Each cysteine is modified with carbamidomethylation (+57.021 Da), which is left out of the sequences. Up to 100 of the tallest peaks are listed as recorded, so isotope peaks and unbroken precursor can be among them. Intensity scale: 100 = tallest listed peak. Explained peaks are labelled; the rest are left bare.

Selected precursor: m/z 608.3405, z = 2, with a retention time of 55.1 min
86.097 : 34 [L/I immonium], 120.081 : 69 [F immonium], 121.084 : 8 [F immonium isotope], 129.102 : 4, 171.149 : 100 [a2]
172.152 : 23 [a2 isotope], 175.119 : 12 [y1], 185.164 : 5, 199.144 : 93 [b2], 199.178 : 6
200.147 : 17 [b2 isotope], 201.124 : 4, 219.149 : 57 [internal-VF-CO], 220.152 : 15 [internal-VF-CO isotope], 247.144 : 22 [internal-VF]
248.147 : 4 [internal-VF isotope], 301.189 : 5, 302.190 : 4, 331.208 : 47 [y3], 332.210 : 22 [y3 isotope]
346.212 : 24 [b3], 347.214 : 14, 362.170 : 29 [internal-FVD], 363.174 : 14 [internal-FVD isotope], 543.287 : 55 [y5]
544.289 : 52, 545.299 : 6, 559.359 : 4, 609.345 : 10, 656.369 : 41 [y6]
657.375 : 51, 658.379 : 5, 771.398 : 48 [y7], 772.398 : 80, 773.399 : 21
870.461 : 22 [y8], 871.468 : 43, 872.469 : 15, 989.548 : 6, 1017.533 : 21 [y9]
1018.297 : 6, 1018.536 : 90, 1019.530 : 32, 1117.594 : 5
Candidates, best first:
* VVFVDLPDVGR, near certain
Formula: C56H90N14O16; Organism: Amycolatopsis mediterranei; Precursor neutral mass: 1214.666 Da

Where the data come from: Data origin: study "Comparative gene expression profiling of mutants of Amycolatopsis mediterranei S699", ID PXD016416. The sample was obtained from Amycolatopsis mediterranei S699. Experimental condition: material: cells. Digestion of the proteins employed trypsin. Instrument of acquisition: Q Exactive.